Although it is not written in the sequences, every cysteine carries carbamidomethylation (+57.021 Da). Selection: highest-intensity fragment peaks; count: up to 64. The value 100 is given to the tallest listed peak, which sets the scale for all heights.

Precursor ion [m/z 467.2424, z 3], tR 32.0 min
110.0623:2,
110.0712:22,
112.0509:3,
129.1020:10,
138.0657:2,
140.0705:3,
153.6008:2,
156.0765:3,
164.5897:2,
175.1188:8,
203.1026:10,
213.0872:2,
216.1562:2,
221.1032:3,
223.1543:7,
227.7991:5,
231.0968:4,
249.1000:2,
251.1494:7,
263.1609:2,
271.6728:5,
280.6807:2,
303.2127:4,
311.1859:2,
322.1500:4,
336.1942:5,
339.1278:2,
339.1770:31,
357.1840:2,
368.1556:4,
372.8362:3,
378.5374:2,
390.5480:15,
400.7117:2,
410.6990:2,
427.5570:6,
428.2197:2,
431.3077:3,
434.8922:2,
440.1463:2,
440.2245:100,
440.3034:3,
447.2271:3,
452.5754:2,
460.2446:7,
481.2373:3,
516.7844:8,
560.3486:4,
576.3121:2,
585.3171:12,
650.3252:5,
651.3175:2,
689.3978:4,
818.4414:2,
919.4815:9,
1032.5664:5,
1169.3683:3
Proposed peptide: TEHLTEEEKKR 0.99
Modified residues: none
Chemical formula: C58H98N18O22
Calculated monoisotopic mass: 1398.7103 Da
Mass error: -3.5 ppm
Intensity explained: 39%
Bonds covered: 9 of 10
Order not fixed by the main ion series: T1-E2
Fragment matches: 110.0712 H immonium; 390.5480 y9^3; 585.3171 y9^2; 203.1026 a2; 919.4815 y7; 516.7844 y8^2; 175.1188 y1; 460.2446 y7^2; 271.6728 y4-H2O^2; 336.1942 y5-H2O^2; 1032.5664 y8; 560.3486 y4; 303.2127 y2; 368.1556 b3; 689.3978 y5; 231.0968 b2; 481.2373 b4; 431.3077 y3; 818.4414 y6; 576.3121 y9-H2O^2; 400.7117 y6-H2O^2; 216.1562 y3^2; 280.6807 y4^2; 213.0872 b2-H2O

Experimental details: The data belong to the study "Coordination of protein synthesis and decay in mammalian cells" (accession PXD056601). Origin (species): Mus musculus. The study asks how changes in global protein synthesis rates alter protein degradation and dilution rates in mammalian cells. It combines live-cell imaging and modelling with label-free proteomics of mouse fibroblasts (NIH/3T3) and mouse embryonic stem cells (CGR8) treated with cycloheximide or DMSO vehicle. Enzyme: trypsin. The instrument was Orbitrap Exploris 480, and the fragmentation method was HCD.